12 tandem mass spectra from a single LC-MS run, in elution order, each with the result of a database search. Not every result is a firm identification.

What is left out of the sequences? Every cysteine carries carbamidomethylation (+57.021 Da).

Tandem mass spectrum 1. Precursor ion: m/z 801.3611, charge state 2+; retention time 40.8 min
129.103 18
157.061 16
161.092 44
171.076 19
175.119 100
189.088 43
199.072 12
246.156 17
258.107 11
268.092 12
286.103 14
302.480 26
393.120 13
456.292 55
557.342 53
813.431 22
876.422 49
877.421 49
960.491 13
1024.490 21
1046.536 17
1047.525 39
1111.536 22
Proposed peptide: TSSSESFGM(+15.99)DTPLAR
Conf.: 90%
Fragment ions:
  161.09 a(2)
  171.08 b(2)-H2O
  175.12 y(1)
  189.09 b(2)
  246.16 y(2)
  258.11 b(3)-H2O
  456.29 y(4)
  557.34 y(5)
  876.42 y(8)
  877.42 y(8)+i
  1046.54 y(10)-CH4SO

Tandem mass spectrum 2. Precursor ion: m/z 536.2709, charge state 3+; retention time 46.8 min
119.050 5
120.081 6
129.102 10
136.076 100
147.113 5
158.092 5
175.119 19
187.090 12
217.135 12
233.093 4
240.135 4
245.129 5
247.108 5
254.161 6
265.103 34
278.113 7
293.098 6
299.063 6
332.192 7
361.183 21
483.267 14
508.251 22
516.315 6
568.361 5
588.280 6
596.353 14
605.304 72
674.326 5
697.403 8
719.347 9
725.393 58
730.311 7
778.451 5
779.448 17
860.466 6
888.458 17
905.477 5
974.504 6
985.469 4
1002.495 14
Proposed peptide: RPQTLEYNPFGER
Conf.: 99%
Fragment ions:
  120.08 immonium F
  136.08 immonium Y
  158.09 y(1)-NH3
  175.12 y(1)
  217.14 internal-PF-CO
  245.13 internal-PF
  254.16 b(2)
  278.11 internal-YN
  361.18 y(3)
  483.27 b(4)
  508.25 y(4)
  588.28 y(5)-NH3
  596.35 b(5)
  605.30 y(5)
  697.40 a(6)
  719.35 y(6)
  725.39 b(6)
  860.47 a(7)
  888.46 b(7)
  974.50 a(8)
  985.47 b(8)-NH3
  1002.50 b(8)

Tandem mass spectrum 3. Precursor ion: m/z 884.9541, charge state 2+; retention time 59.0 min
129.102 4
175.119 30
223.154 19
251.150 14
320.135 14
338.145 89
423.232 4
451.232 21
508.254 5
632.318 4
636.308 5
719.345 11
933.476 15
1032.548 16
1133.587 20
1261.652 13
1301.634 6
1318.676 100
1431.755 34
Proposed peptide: AEHIGQTVTLSGWVDR
Conf.: 99%
Fragment ions:
  175.12 y(1)
  223.15 internal-HI-CO
  251.15 internal-HI
  320.14 b(3)-H2O
  338.15 b(3)
  423.23 a(4)
  451.23 b(4)
  508.25 b(5)
  632.32 y(5)
  636.31 b(6)
  719.35 y(6)
  933.48 y(8)
  1032.55 y(9)
  1133.59 y(10)
  1261.65 y(11)
  1301.63 y(12)-NH3
  1318.68 y(12)
  1431.76 y(13)

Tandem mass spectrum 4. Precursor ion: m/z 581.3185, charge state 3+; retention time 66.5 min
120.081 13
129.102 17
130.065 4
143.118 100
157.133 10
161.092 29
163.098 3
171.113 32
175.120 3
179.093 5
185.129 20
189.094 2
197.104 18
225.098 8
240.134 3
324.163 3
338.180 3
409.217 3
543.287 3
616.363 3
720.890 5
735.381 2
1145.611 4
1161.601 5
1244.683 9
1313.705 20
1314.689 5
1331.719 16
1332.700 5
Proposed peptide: GLEKDRWFLVSHIAA
Conf.: 99%
Fragment ions:
  120.08 immonium F
  143.12 a(2)
  157.13 internal-IA-CO
  161.09 y(2)
  171.11 b(2)
  185.13 internal-IA
  197.10 internal-SH-CO
  225.10 internal-SH
  338.18 internal-SHI
  409.22 internal-SHIA
  543.29 b(5)
  1145.61 b(9)
  1244.68 b(10)
  1313.71 b(11)-H2O
  1314.69 y(11)
  1331.72 b(11)

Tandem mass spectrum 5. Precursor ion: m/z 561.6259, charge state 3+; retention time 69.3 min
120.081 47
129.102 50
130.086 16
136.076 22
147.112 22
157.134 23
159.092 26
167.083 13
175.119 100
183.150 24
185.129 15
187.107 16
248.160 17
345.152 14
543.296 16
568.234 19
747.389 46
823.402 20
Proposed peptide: HVSDELAAIEEAGLTK
Conf.: 90%
Fragment ions:
  129.10 y(1)-H2O
  130.09 y(1)-NH3
  147.11 y(1)
  248.16 y(2)
  568.23 b(5)
  747.39 y(7)

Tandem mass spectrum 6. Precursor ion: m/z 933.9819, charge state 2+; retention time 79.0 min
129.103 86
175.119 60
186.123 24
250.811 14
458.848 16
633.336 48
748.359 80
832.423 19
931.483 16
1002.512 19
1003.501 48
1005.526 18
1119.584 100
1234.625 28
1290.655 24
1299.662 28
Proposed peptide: LTRFDDAITTALSETGR
Conf.: 60%
Fragment ions:
  175.12 y(1)
  633.34 b(5)
  748.36 b(6)
  1234.63 y(12)

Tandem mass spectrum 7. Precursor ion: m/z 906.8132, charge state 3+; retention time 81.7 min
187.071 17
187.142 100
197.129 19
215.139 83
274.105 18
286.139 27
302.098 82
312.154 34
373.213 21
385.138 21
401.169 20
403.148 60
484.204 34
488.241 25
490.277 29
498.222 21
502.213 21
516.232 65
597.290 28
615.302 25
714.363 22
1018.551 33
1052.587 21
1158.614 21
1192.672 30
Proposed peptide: LTDGEVVVDEIAVADAHPLGARPFAR
Conf.: 60%
Fragment ions:
  187.07 internal-GE
  187.14 a(2)
  197.13 b(2)-H2O
  215.14 b(2)
  274.11 internal-TDG
  286.14 internal-GEV
  302.10 internal-DGE
  312.15 b(3)-H2O
  401.17 internal-DGEV
  403.15 internal-TDGE
  490.28 y(4)
  498.22 b(5)-H2O
  516.23 b(5)
  597.29 b(6)-H2O
  615.30 b(6)
  714.36 b(7)
  1192.67 y(11)

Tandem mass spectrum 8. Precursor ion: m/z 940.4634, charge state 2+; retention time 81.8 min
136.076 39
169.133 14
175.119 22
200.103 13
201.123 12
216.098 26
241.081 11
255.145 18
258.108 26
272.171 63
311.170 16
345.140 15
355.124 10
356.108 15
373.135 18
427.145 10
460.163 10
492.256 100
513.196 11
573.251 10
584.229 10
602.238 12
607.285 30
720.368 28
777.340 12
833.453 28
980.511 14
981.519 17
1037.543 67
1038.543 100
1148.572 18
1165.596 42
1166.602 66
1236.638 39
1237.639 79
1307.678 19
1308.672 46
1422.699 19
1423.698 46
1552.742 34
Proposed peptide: LSQEDAAQGFLLDGYPR
Conf.: 99%
Fragment ions:
  136.08 immonium Y
  175.12 y(1)
  200.10 internal-AQ
  201.12 b(2)
  216.10 internal-SQ
  255.15 y(2)-NH3
  258.11 internal-QE
  272.17 y(2)
  311.17 b(3)-H2O
  345.14 internal-SQE
  355.12 internal-QED-H2O
  373.14 internal-QED
  492.26 y(4)
  573.25 b(5)
  607.29 y(5)
  720.37 y(6)
  833.45 y(7)
  980.51 y(8)
  981.52 y(8)+i
  1037.54 y(9)
  1148.57 y(10)-NH3
  1165.60 y(10)
  1236.64 y(11)
  1307.68 y(12)
  1422.70 y(13)

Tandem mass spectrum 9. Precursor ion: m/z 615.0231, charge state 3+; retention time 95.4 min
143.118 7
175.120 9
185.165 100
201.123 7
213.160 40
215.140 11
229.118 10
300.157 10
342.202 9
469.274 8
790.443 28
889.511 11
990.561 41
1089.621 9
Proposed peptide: LVEIADLVTVSIDKATR
Conf.: 90%
Fragment ions:
  175.12 y(1)
  185.17 a(2)
  201.12 internal-VT
  213.16 b(2)
  229.12 internal-VE
  300.16 internal-IAD
  342.20 b(3)
  790.44 y(7)
  889.51 y(8)
  990.56 y(9)
  1089.62 y(10)

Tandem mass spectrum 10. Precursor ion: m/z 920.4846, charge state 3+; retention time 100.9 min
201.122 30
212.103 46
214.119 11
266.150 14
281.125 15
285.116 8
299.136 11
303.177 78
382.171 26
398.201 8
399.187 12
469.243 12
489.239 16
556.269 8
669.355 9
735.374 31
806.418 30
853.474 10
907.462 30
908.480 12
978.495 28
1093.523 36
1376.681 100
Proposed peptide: SIASGASILALPNSTPSVDATAFVADGAR
Conf.: 90%
Fragment ions:
  201.12 b(2)
  212.10 internal-PN
  281.13 internal-PNS-H2O
  299.14 internal-PNS
  303.18 y(3)
  398.20 b(5)-H2O
  399.19 internal-PSVD
  469.24 b(6)-H2O
  489.24 y(5)
  556.27 b(7)-H2O
  669.36 b(8)-H2O
  735.37 y(7)
  806.42 y(8)
  853.47 b(10)-H2O
  907.46 y(9)
  978.50 y(10)
  1093.52 y(11)
  1376.68 y(14)

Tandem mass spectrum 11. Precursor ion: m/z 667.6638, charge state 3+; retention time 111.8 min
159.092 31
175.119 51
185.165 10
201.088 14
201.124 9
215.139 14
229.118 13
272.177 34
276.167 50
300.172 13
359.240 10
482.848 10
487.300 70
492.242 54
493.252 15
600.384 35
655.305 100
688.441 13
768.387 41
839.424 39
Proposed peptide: WIAETFLDDAALYSETR
Conf.: 90%
Fragment ions:
  159.09 immonium W
  175.12 y(1)
  201.09 internal-AE
  201.12 internal-LD-CO
  229.12 internal-LD
  272.18 a(2)
  276.17 y(2)
  300.17 b(2)
  492.24 y(4)
  655.31 y(5)
  768.39 y(6)
  839.42 y(7)

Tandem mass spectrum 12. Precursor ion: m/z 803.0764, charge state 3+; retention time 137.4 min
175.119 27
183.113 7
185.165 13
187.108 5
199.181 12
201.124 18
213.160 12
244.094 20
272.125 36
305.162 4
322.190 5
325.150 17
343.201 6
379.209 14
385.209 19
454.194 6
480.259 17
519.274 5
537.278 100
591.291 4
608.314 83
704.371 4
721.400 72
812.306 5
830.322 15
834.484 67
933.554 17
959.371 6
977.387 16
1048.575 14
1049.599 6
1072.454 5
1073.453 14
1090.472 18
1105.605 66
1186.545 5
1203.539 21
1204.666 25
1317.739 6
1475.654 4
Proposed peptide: EVNEGEGDFLLVGDVILAGTGFR
Conf.: 99%
Fragment ions:
  175.12 y(1)
  185.17 internal-LV-CO
  201.12 a(2)
  213.16 internal-LV
  244.09 internal-NE
  272.13 internal-VGD
  305.16 y(2)-NH3
  322.19 y(2)
  325.15 b(3)-H2O
  343.20 internal-LAGT
  379.21 y(3)
  385.21 internal-LVGD
  454.19 b(4)-H2O
  480.26 y(4)
  519.27 y(5)-H2O
  537.28 y(5)
  591.29 y(6)-NH3
  608.31 y(6)
  704.37 y(7)-NH3
  721.40 y(7)
  812.31 b(8)-H2O
  830.32 b(8)
  834.48 y(8)
  933.55 y(9)
  959.37 b(9)-H2O
  977.39 b(9)
  1048.58 y(10)
  1072.45 b(10)-H2O
  1073.45 b(10)-NH3
  1090.47 b(10)
  1105.61 y(11)
  1186.55 b(11)-NH3
  1203.54 b(11)
  1204.67 y(12)
  1317.74 y(13)

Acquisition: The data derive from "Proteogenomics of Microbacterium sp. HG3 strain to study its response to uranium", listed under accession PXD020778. This one is from Microbacterium sp. Conditions of this sample: strain: HG3. Proteolysis was carried out with trypsin. What were the spectra measured on? Q Exactive HF.